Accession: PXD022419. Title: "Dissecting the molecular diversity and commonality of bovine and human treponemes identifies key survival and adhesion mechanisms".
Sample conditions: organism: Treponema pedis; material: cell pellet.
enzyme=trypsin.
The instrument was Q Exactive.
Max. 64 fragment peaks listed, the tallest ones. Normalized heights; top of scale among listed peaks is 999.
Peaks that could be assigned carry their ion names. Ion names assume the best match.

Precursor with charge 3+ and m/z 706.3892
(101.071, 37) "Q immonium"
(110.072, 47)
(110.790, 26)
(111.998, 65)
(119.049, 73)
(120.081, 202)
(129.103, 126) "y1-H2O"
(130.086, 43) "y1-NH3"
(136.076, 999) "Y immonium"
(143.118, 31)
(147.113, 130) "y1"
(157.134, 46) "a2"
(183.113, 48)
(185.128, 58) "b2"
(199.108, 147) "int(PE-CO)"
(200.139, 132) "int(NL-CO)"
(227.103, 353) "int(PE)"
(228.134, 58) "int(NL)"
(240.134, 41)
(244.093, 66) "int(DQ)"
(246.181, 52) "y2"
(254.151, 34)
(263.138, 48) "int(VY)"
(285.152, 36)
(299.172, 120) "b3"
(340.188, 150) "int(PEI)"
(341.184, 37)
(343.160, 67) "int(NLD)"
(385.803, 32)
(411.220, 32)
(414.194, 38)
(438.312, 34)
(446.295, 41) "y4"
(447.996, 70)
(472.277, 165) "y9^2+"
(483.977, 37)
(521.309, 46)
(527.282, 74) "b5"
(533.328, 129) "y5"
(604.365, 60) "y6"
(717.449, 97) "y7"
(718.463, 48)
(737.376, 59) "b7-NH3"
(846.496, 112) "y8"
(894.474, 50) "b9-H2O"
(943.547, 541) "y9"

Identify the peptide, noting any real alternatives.
LANLDQVASVYPEIASSIVK
How sure: 99%

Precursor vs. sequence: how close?
theoretical_mz=706.3878; error=+2.0 ppm.